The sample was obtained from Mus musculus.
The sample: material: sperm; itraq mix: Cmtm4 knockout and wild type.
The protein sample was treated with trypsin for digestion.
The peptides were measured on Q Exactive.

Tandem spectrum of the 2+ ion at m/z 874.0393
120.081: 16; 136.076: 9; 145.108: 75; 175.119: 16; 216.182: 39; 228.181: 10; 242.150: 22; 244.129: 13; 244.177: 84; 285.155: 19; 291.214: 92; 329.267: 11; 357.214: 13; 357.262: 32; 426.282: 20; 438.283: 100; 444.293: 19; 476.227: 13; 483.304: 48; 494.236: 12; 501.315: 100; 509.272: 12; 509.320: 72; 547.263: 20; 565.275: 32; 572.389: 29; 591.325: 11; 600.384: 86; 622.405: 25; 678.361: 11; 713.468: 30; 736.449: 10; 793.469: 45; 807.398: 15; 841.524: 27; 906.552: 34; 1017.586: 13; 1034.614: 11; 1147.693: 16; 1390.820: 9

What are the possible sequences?
(itraq4)-VISGVLQLGNIAFK(itraq4) [confident]

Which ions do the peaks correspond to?
mz,ion
120.081,F immonium
145.108,intact tag
216.182,a1
242.150,int LQ
244.129,int SGV
244.177,b1
285.155,int LGN
291.214,y1
329.267,a2
357.214,int ISGV
357.262,b2
426.282,b3-H2O
438.283,y2
444.293,b3
483.304,b4-H2O
501.315,b4
509.320,y3
572.389,a5
600.384,b5
622.405,y4
713.468,b6
736.449,y5
793.469,y6
841.524,b7
906.552,y7
1017.586,y8-NH3
1034.614,y8
1147.693,y9
1390.820,y12

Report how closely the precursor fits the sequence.
The theoretical value, m/z 874.0396, yields a relative error of -0.4 ppm.

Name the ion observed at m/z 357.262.
The signal at m/z 357.262 corresponds to b2, namely the first 2 residues (VI), charge 1+.

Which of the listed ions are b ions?
b1, b2, b3, b4, b5, b6 and b7.